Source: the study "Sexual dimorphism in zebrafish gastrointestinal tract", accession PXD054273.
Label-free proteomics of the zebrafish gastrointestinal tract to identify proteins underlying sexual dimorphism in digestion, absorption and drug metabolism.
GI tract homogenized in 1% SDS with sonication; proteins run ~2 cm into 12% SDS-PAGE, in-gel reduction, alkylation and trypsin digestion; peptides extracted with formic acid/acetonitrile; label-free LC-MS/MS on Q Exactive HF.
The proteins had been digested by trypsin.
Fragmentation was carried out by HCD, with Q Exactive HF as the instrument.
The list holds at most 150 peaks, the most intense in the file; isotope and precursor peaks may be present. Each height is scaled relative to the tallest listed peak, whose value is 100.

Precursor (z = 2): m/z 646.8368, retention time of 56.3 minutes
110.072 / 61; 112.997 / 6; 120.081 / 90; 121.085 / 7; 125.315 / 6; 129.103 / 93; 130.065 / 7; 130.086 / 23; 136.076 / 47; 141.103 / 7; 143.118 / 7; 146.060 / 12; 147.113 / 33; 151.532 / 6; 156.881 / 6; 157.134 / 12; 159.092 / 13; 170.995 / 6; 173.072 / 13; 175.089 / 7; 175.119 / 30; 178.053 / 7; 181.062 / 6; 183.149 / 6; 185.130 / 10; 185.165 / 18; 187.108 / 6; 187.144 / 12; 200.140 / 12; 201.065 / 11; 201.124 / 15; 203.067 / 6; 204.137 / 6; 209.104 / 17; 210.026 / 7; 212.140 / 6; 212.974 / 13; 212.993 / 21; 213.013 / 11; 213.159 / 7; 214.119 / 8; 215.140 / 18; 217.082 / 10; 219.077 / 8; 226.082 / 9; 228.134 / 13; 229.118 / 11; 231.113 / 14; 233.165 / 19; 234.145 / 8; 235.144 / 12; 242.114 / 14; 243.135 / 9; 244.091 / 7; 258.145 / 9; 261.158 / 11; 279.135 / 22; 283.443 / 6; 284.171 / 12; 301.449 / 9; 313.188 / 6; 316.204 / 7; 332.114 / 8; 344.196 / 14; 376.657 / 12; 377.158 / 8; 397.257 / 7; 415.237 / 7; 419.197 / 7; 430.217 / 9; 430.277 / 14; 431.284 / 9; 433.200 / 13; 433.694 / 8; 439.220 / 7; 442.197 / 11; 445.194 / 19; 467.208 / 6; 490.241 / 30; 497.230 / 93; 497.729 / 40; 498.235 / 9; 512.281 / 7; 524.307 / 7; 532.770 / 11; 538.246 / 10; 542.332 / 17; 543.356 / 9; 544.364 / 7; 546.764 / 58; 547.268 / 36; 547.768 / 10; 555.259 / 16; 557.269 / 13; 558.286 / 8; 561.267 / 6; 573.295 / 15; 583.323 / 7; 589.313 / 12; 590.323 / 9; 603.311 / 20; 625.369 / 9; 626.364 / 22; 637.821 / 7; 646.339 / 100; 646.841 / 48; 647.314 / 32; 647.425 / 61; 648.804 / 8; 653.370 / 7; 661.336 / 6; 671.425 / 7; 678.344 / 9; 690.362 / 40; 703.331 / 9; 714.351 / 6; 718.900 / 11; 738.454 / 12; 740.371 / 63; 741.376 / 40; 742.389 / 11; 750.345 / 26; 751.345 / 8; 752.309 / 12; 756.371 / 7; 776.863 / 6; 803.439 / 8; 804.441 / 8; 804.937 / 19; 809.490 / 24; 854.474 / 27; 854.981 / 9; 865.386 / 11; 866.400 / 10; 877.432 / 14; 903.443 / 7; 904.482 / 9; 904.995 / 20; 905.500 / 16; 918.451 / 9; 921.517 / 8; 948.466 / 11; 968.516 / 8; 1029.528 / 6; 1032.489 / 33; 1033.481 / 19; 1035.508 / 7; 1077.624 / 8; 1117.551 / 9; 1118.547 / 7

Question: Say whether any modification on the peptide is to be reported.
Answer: Yes, it has oxidation on M9.

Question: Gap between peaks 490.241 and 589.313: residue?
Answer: The distance between the peaks is 99.072, which fits the residue mass of valine (V), 99.068.

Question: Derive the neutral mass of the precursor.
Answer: 1291.659 Da, from (m/z − 1.00728) × 2.

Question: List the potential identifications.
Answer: LFDNITVPM[+15.9949]AR
Match confidence: confident

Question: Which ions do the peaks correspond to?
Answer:
175.119: y1
490.241: y4
589.313: y5
690.362: y6
261.158: b2
603.311: b5
803.439: b7
626.364: y6-CH4SO
968.516: y9-CH4SO
1029.528: b9-H2O
233.165: a2
637.821: precursor-H2O++
646.841: precursor++
120.081: immonium F
121.085: immonium F iso1

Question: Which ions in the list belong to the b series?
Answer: b2, b5 and b7.

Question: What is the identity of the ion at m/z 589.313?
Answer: m/z 589.313, ion y5, the last 5 residues (VPMAR), charge 1+.

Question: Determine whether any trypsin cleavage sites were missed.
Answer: None present.

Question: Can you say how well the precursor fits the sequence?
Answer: Theoretical m/z 646.8370; mass error -0.3 ppm.